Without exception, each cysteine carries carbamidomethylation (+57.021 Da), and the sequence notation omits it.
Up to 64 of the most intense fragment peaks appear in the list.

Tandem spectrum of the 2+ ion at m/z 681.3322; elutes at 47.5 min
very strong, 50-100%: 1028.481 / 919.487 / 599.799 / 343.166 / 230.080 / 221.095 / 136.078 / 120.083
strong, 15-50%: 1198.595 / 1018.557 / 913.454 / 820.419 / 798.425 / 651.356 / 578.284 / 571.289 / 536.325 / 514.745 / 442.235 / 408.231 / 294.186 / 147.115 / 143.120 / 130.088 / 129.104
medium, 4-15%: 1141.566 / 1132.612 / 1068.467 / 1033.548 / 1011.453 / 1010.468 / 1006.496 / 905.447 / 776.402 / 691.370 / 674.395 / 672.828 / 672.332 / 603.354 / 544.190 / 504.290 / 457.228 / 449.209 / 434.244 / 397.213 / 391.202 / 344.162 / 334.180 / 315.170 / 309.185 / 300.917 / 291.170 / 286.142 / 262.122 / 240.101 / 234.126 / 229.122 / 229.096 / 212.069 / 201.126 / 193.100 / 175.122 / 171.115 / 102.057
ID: YGLDDFDKNFK, 0.99
Molecular formula: C63H88N14O20
Calculated mass: 1360.6299 Da
Mass error: +14.6 ppm
Backbone bonds with an ion: 10 of 10
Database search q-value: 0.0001
Protein: Uncharacterized protein (CKN69_13170, A0A2R8A294)
Protein positions: 64-74
Taxon: Carnobacterium divergens
Order taken from the database: none
Assignments:
ion	m/z
immonium F	120.083
y_1-H2O	129.104
y_1-NH3	130.088
immonium Y	136.078
GL-CO internal	143.120
y_1	147.115
GL internal	171.115
a_2	193.100
LD-CO internal	201.126
b_2	221.095
LD internal	229.122
NF-CO internal	234.126
NF internal	262.122
GLD internal	286.142
y_2	294.186
b_3	334.180
y_3-NH3	391.202
y_3	408.231
b_4	449.209
y_7++	457.228
y_8++	514.745
y_4	536.325
y_9++	571.289
y_10++	599.799
y_5	651.356
p-H2O++	672.332
p-H2O++ isotope	672.828
y_6	798.425
y_7	913.454
y_8-H2O	1010.468
y_8-NH3	1011.453
y_8	1028.481
b_9	1068.467
y_9	1141.566
y_10	1198.595
Probably co-isolated: DNLVVEIGTEGSK, charge 2, m/z 680.86; its peaks: b_2 230.080, y_3 291.170, b_3 343.166, b_4 442.235, y_6 578.284, y_7 691.370, y_8 820.419, y_9 919.487, y_10 1018.557

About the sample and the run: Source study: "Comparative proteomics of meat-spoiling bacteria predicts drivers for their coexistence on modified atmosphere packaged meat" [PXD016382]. Sample conditions: material: bacterial cells; medium: meat simulation medium; time: exponential growth phase. Peptides were produced with trypsin as the protease. Instrument: Q Exactive HF-X (fragmentation by HCD).